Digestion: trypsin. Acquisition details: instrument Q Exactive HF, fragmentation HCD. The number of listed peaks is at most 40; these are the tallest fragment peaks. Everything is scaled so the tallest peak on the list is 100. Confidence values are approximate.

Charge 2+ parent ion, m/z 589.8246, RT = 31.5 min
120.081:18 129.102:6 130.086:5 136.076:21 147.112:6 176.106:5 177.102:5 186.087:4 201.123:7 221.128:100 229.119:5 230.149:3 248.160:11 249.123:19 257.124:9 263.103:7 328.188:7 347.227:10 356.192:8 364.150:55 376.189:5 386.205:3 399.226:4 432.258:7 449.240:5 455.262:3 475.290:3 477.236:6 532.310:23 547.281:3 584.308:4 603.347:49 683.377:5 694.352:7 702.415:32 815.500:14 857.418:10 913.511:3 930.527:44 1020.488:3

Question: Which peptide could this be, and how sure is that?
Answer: TFDLVAGQVTK
ID confidence: near certain

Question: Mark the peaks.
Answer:
immonium F 120.081
y1-H2O 129.102
y1-NH3 130.086
y1 147.112
int. GQ 186.087
int. VT 201.123
a2 221.128
int. DL 229.119
y2-H2O 230.149
y2 248.160
b2 249.123
int. AGQ 257.124
int. FD 263.103
int. DLV 328.188
y3 347.227
int. VAGQ 356.192
b3 364.150
int. FDL 376.189
int. GQVT 386.205
int. DLVA 399.226
a4 449.240
y4 475.290
b4 477.236
y5 532.310
y6 603.347
y7 702.415
y8 815.500
y9 930.527

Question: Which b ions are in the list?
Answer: b2, b3 and b4.